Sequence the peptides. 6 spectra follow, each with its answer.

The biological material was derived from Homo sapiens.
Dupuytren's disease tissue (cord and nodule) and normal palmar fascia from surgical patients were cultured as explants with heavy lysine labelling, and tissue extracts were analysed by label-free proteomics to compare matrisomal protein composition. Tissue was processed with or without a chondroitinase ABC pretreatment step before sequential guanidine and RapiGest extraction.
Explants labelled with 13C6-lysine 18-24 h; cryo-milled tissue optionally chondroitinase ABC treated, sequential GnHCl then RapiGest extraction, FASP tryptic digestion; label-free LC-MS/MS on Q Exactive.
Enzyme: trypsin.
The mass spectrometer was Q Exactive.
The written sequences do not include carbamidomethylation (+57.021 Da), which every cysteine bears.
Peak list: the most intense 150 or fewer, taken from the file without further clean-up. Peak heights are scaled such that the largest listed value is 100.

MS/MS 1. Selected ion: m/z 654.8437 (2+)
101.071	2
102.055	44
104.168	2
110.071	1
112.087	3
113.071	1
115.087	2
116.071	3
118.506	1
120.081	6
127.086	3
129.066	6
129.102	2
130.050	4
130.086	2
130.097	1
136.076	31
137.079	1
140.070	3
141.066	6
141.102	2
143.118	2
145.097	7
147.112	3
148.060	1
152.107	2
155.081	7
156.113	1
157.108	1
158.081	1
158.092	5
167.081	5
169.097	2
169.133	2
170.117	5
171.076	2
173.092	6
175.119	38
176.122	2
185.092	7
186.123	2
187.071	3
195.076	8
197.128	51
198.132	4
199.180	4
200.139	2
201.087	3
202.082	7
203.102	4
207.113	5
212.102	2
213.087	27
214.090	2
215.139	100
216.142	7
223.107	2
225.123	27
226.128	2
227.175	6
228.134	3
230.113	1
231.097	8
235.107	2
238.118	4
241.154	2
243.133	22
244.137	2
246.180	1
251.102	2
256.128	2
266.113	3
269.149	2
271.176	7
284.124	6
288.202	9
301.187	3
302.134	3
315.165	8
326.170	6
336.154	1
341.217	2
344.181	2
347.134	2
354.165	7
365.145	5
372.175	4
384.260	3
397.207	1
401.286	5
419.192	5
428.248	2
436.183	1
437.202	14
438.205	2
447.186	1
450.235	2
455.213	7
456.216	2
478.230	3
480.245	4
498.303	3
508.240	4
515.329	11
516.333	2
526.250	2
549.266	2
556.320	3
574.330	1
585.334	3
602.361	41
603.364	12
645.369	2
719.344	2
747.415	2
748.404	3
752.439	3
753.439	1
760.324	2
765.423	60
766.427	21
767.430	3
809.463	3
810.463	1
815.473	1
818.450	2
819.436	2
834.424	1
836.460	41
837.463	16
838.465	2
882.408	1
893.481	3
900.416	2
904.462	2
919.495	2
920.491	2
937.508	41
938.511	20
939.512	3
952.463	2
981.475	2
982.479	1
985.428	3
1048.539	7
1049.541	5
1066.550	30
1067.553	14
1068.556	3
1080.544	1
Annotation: a1 102.055; imm(R-NH3) 112.087; imm(Y) 136.076; imm(Y)+i 137.079; int(TA-CO) 145.097; int(TA-H2O) 155.081; y1-H2O 157.108; y1-NH3 158.092; int(TA) 173.092; y1 175.119; y1+i 176.122; int(LL-CO) 199.180; int(NL-CO) 200.139; int(SN) 202.082; int(ET-CO) 203.102; int(AY-CO) 207.113; int(ET-H2O) 213.087; int(ET-H2O)+i 214.090; a2 215.139; a2+i 216.142; int(YS-CO) 223.107; b2-H2O 225.123; b2-H2O+i 226.128; int(LL) 227.175; int(NL) 228.134; int(ET) 231.097; int(AY) 235.107; b2 243.133; b2+i 244.137; int(YS) 251.102; y2-NH3 271.176; int(ETA-H2O) 284.124; y2 288.202; int(ETA) 302.134; int(SNL) 315.165; int(TAY) 336.154; int(NLL) 341.217; a3 344.181; int(YSN-H2O) 347.134; b3-H2O 354.165; int(YSN) 365.145; b3 372.175; y3-NH3 384.260; y3 401.286; int(SNLL) 428.248; int(AYSN) 436.183; b4-H2O 455.213; b4-H2O+i 456.216; int(YSNL) 478.230; y4-NH3 498.303; y4 515.329; y4+i 516.333; b5-H2O 526.250; y5-NH3 585.334; y5 602.361; y5+i 603.364; y6-H2O 747.415; y6-NH3 748.404; y6 765.423; y6+i 766.427; y6+2i 767.430; y7-H2O 818.450; y7-NH3 819.436; y7 836.460; y7+i 837.463; y7+2i 838.465; y8-H2O 919.495; y8-H2O+i 920.491; y8 937.508; y8+i 938.511; y8+2i 939.512; y9-H2O 1048.539; y9-H2O+i 1049.541; y9 1066.550; y9+i 1067.553; y9+2i 1068.556
Assignment: ELETAYSNLLR (99%)
Intensity explained: 76%
Bonds covered: 9 of 10
Species: Homo sapiens
Probable second peptide in the scan: SGDRGETGPAGPAGPVGPVGAR/3 at m/z 654.66, with y6 556.320; y8 752.439; b8 760.324; y9 809.463; b11 985.428

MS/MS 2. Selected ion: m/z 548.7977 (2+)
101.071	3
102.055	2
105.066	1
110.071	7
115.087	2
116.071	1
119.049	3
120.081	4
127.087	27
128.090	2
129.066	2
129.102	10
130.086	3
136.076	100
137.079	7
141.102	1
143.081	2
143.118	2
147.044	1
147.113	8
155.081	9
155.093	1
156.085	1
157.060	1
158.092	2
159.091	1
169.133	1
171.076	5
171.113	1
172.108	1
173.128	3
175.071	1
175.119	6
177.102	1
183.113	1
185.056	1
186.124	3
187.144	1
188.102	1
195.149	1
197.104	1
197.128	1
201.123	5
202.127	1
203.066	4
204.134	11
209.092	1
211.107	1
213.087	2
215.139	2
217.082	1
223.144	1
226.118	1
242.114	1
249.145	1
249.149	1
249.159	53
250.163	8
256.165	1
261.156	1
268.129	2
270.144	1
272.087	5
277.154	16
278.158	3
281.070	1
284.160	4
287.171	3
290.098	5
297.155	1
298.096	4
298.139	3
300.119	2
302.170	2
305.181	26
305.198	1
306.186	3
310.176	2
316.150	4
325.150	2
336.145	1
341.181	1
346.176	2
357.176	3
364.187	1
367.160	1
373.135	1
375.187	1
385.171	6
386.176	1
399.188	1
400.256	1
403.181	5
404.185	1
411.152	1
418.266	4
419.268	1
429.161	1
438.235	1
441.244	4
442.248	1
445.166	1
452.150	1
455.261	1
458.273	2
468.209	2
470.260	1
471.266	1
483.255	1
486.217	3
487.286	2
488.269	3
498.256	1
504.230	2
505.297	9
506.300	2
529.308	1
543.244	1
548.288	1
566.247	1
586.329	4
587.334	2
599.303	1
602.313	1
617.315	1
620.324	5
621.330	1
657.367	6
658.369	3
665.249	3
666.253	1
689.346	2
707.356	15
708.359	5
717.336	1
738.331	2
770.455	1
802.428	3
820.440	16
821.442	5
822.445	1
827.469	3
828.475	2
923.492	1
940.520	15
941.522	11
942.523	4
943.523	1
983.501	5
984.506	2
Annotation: y1-H2O 129.102; y1-NH3 130.086; imm(Y) 136.076; imm(Y)+i 137.079; y1 147.113; int(LS-CO) 173.128; int(SD-CO) 175.071; int(LS-H2O) 183.113; int(SD-H2O) 185.056; y2-H2O 186.124; int(LT-CO) 187.144; int(LT-H2O) 197.128; int(LS) 201.123; int(LS)+i 202.127; int(SD) 203.066; y2 204.134; int(LT) 215.139; a2 249.159; a2+i 250.163; int(SDS-H2O) 272.087; b2 277.154; b2+i 278.158; int(SLT-H2O) 284.160; y3-H2O 287.171; int(SDS) 290.098; int(LSD-H2O) 298.139; int(SLT) 302.170; y3 305.181; y3+i 306.186; int(LSD) 316.150; int(YLS-H2O) 346.176; int(YLS) 364.187; y4-H2O 400.256; int(LSDS) 403.181; int(LSDS)+i 404.185; y4 418.266; y4+i 419.268; y5-H2O 487.286; y5-NH3 488.269; y5 505.297; y5+i 506.300; y6-H2O 602.313; y6 620.324; y6+i 621.330; y7-H2O 689.346; y7 707.356; y7+i 708.359; y8-H2O 802.428; y8 820.440; y8+i 821.442; y8+2i 822.445; y9 983.501; y9+i 984.506
Assignment: IYLSDSLTGK (99%)
Intensity explained: 65%
Bonds covered: 9 of 9
Species: Homo sapiens

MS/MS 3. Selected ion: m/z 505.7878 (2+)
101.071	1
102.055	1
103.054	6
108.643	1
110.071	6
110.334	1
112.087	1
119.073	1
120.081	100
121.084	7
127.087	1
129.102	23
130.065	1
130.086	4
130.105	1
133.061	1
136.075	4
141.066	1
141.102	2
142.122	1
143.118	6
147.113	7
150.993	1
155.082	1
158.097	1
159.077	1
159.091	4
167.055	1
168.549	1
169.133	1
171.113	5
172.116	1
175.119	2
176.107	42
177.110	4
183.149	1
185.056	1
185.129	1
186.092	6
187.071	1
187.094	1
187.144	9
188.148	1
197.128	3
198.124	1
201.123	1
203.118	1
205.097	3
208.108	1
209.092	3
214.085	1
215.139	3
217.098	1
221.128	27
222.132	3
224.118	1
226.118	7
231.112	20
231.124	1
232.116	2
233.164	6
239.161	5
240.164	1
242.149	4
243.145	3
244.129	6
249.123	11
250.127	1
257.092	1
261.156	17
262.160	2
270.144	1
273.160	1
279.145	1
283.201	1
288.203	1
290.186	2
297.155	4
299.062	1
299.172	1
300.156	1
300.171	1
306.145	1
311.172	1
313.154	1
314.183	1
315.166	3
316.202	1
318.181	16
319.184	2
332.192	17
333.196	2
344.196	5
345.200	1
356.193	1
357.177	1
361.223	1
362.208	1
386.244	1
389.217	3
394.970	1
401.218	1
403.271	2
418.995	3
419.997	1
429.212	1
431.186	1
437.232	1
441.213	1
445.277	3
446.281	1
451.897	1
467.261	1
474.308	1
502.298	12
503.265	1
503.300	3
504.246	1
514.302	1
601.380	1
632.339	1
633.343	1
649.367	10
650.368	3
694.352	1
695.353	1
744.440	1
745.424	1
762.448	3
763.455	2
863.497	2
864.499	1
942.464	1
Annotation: imm(F) 120.081; imm(F)+i 121.084; y1-H2O 129.102; y1-NH3 130.086; y1-H2O+i 130.105; int(GI-CO) 143.118; y1 147.113; int(GI) 171.113; int(GI)+i 172.116; int(IA) 185.129; int(TL-CO) 187.144; int(TL-CO)+i 188.148; int(TL-H2O) 197.128; int(FG) 205.097; int(TL) 215.139; a2 221.128; a2+i 222.132; b2-H2O 231.112; b2-H2O+i 232.116; int(GIA) 242.149; y2-H2O 243.145; y2-NH3 244.129; b2 249.123; b2+i 250.127; y2 261.156; y2+i 262.160; int(IAN) 299.172; y3-H2O 314.183; y3-NH3 315.166; int(LFG) 318.181; int(LFG)+i 319.184; y3 332.192; y3+i 333.196; b3-H2O 344.196; b3-H2O+i 345.200; int(GIAN) 356.193; b3 362.208; int(FGIA) 389.217; y4 445.277; y4+i 446.281; y5 502.298; y5+i 503.300; y6-NH3 632.339; y6-NH3+i 633.343; y6 649.367; y6+i 650.368; y7-NH3 745.424; y7 762.448; y7+i 763.455; y8 863.497; y8+i 864.499
Assignment: FTLFGIANK (99%)
Intensity explained: 71%
Bonds covered: 8 of 8
Species: Homo sapiens

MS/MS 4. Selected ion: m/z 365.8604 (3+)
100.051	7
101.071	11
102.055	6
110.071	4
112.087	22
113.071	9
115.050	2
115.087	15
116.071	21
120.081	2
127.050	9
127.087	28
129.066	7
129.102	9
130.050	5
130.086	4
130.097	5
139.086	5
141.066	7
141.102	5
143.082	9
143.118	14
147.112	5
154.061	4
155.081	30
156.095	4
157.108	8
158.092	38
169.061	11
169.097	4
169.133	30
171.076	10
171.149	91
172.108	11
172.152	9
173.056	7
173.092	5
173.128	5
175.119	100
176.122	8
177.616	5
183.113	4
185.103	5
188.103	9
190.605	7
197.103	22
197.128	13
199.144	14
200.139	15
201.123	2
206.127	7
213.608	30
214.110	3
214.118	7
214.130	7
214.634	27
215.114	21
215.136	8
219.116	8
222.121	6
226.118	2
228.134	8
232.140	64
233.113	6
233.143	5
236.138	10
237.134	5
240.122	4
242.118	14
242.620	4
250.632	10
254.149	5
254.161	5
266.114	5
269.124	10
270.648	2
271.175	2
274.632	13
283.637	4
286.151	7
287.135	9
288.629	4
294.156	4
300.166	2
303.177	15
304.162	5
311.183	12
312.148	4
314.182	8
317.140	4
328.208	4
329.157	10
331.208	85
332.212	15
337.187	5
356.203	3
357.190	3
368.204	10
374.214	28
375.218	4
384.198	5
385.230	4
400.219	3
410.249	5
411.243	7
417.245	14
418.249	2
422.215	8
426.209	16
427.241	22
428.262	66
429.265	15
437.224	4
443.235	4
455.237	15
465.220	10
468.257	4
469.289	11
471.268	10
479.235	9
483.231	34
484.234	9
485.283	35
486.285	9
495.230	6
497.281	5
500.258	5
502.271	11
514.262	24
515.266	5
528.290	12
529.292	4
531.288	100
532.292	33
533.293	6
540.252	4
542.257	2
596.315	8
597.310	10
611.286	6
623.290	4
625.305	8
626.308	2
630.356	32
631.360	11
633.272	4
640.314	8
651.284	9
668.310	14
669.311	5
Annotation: imm(Q) 101.071; imm(R-NH3) 112.087; a2 127.087; b2 155.081; b3(2+) 156.095; y1-H2O 157.108; y1-NH3 158.092; y1 175.119; y1+i 176.122; y2-H2O 214.130; y4(2+) 214.634; y2-NH3 215.114; y4(2+)+i 215.136; y2 232.140; b5-H2O(2+) 233.113; y2+i 233.143; b5(2+) 242.118; b5(2+)+i 242.620; int(GPV) 254.149; b3-NH3 294.156; b3 311.183; y3-NH3 314.182; int(RGD) 329.157; y3 331.208; y3+i 332.212; b4 368.204; y8-H2O(2+) 384.198; y4-H2O 410.249; int(PRGD) 426.209; y4 428.262; y4+i 429.265; a5 455.237; b5-H2O 465.220; y5-NH3 468.257; b5 483.231; b5+i 484.234; y5 485.283; y5+i 486.285; y6-NH3 596.315; b6 611.286; a7 640.314; b7-NH3 651.284; b7 668.310; b7+i 669.311
Assignment: GPRGDQGPVGR (99%)
Intensity explained: 44%
Bonds covered: 9 of 10
Species: Homo sapiens

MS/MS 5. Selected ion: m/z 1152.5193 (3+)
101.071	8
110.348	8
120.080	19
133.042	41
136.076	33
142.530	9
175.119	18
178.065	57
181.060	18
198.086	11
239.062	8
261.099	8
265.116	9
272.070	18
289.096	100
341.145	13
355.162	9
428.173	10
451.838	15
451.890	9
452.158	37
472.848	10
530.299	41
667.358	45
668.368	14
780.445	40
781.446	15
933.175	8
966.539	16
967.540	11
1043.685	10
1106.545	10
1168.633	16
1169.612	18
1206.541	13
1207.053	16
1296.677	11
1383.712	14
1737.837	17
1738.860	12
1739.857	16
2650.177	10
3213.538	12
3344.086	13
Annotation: imm(Q) 101.071; imm(F) 120.080; a1 133.042; imm(Y) 136.076; y1 175.119; a2 261.099; int(YT) 265.116; b2-NH3 272.070; b2 289.096; int(PNE) 341.145; int(PEQ) 355.162; int(SPNE) 428.173; b3 452.158; y4 530.299; y5 667.358; y5+i 668.368; y6 780.445; y6+i 781.446; y8 966.539; y8+i 967.540; y10 1168.633; y21(2+) 1206.541; y11 1296.677; y12 1383.712; y15 1737.837
Assignment: CQYTFSVASPNESSCPEQSQAMSVIHNLQR (90%)
Intensity explained: 68%
Bonds covered: 12 of 29
Species: Homo sapiens

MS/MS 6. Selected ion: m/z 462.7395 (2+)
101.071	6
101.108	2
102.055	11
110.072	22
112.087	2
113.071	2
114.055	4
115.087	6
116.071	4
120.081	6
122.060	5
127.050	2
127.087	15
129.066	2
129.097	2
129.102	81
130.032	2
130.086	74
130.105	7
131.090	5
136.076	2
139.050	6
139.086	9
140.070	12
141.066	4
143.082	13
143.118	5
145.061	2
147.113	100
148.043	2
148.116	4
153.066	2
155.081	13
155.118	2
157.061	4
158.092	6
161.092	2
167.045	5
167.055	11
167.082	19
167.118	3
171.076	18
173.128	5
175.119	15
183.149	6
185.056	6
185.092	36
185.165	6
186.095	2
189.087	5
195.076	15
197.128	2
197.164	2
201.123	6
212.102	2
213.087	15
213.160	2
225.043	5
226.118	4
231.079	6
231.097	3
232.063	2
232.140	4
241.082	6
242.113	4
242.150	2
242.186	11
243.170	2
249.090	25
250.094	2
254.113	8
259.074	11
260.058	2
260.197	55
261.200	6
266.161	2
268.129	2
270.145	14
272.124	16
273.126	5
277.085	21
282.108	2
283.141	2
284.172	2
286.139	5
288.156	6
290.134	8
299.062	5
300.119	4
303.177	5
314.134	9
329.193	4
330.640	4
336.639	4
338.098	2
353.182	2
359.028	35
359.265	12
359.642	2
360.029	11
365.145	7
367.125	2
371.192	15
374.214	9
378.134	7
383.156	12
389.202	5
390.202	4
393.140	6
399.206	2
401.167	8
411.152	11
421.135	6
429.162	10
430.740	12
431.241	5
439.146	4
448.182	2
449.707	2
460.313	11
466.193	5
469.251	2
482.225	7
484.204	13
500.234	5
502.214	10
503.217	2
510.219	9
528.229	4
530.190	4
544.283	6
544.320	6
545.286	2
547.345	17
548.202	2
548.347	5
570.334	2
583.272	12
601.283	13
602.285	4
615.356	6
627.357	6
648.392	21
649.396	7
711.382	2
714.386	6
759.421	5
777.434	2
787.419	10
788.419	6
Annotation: imm(K) 101.108; imm(E) 102.055; y1-H2O 129.102; y1-NH3 130.086; y1-H2O+i 130.105; y1-NH3+i 131.090; y1 147.113; y1+i 148.116; b2-CH4SO 213.087; y2-H2O 242.186; y2-NH3 243.170; a2 249.090; a2+i 250.094; b2-H2O 259.074; y2 260.197; y2+i 261.200; int(STV-H2O) 270.145; int(TST-H2O) 272.124; int(TST-H2O)+i 273.126; b2 277.085; int(STV) 288.156; int(TST) 290.134; b3-CH4SO 314.134; y3 359.265; b3 378.134; int(TSTV) 389.202; b4-CH4SO 401.167; prec-CH4SO(2+) 430.740; prec-CH4SO(2+)+i 431.241; y4 460.313; b5-CH4SO 502.214; b5-CH4SO+i 503.217; y5 547.345; b5-H2O 548.202; y5+i 548.347; b6-CH4SO 601.283; b6-CH4SO+i 602.285; y6 648.392; y6+i 649.396; y7-H2O 759.421; y7 777.434
Assignment: M(+15.99)ETSTVLK (99%)
Intensity explained: 49%
Bonds covered: 7 of 7
Species: Homo sapiens